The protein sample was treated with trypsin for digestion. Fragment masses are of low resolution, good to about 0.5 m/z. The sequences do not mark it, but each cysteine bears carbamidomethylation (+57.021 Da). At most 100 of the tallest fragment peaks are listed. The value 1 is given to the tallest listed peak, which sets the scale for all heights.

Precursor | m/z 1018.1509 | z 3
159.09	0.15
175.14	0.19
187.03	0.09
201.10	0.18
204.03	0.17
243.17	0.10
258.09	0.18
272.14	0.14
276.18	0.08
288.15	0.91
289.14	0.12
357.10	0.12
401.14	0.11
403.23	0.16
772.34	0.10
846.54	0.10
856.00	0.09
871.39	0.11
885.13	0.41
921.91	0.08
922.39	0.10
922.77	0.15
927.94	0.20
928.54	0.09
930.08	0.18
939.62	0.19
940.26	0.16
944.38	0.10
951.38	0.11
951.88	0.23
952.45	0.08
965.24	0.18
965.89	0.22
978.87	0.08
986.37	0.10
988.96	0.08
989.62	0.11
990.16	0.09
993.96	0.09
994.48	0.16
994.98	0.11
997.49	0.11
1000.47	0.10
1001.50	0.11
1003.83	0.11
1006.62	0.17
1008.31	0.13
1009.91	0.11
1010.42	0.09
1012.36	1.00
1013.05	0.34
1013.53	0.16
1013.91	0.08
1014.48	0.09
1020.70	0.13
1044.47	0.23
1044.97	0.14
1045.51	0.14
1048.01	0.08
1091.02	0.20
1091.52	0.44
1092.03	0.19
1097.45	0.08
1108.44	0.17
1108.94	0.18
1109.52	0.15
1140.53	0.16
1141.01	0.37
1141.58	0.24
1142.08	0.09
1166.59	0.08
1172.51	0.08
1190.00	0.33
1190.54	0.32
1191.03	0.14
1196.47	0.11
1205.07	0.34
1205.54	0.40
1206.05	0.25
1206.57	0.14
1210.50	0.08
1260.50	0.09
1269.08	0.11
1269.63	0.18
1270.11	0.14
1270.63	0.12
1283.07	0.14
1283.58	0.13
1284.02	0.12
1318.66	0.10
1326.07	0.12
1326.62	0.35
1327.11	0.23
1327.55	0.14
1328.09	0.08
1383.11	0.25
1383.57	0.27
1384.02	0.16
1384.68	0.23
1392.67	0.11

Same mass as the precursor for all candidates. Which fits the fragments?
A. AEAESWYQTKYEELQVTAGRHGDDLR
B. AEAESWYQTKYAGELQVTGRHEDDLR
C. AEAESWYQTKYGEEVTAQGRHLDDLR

A, namely AEAESWYQTKYEELQVTAGRHGDDLR.

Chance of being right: 99%
Fragment matches:
prec-18^3	1012.36
y2	288.15
y22^3	885.13
y22^2	1326.62
y20^2	1190.00
b24^2	1383.11
y18^2	1044.47
y1	175.14
b2	201.10
y16^2	930.08
y19^2	1108.94
y3	403.23
immonium W	159.09
y21^2	1283.07
b3	272.14
b4	401.14
y11	1196.47
y21^3 or b14-18^2	856.00
y17^2	993.96
y10	1097.45